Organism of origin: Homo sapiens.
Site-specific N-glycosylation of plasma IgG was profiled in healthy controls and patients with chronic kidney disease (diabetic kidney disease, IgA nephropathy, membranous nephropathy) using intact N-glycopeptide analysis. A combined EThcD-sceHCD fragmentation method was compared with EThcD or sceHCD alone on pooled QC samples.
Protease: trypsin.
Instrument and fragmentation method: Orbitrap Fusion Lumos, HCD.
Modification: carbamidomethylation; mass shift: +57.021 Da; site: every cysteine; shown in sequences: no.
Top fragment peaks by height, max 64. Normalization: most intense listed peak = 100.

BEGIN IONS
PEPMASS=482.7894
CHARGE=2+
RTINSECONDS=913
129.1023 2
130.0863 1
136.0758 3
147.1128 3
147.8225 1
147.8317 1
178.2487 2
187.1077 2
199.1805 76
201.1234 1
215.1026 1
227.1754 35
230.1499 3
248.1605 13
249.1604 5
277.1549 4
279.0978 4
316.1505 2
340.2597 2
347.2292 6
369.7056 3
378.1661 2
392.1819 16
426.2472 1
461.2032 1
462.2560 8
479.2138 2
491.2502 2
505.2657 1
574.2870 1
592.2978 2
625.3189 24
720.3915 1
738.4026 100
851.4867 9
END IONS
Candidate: ILIDSIYK (medium)
Ions assigned: 129.1023 = y1-H2O+ | 130.0863 = y1-NH3+ | 136.0758 = immonium Y | 147.1128 = y1+ | 199.1805 = a2+ | 201.1234 = internal-SI | 227.1754 = b2+ | 249.1604 = internal-IY-CO | 277.1549 = internal-IY | 316.1505 = internal-IDS | 340.2597 = b3+ | 369.7056 = y6++ | 426.2472 = y7++ | 479.2138 = internal-DSIY | 625.3189 = y5+ | 720.3915 = y6-H2O+ | 738.4026 = y6+ | 851.4867 = y7+